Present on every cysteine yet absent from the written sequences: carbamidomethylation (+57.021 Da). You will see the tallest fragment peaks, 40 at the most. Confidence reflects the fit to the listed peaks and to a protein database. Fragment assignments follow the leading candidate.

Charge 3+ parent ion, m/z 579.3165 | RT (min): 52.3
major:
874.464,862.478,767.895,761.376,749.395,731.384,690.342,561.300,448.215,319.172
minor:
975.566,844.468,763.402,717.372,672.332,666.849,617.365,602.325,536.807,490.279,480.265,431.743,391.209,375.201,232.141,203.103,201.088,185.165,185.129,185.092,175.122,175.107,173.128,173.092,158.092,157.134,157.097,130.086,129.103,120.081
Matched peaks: 175.122 -> y1, 232.141 -> y2, 319.172 -> y3, 448.215 -> y4, 561.300 -> y5, 690.342 -> y6, 761.376 -> y7, 874.464 -> y8, 391.209 -> b4, 490.279 -> b5, 749.395 -> b8, 375.201 -> b8²⁺, 862.478 -> b9, 431.743 -> b9²⁺, 975.566 -> b10, 158.092 -> y1-NH3, 672.332 -> y6-H2O, 731.384 -> b8-H2O, 844.468 -> b9-H2O, 157.134 -> int. AL-CO, 173.092 -> int. AE-CO, 185.129 -> int. AL, 201.088 -> int. AE
Candidates:
1) GPHVVTSALLAELESGR | 99%
Formula: C75H126N22O25
Error: +0.7 ppm
Matched intensity: 74%
Cleavages seen: 11 of 16
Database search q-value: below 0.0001
Precursor neutral mass: 1734.928 Da
Order not shown by the fragments: G1-V4, T6-A8

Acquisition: The biological source of the sample is Frankia alni ACN14a. Sample details: strain: ACN14a. Proteins were digested with trypsin. Acquisition was done on Q Exactive.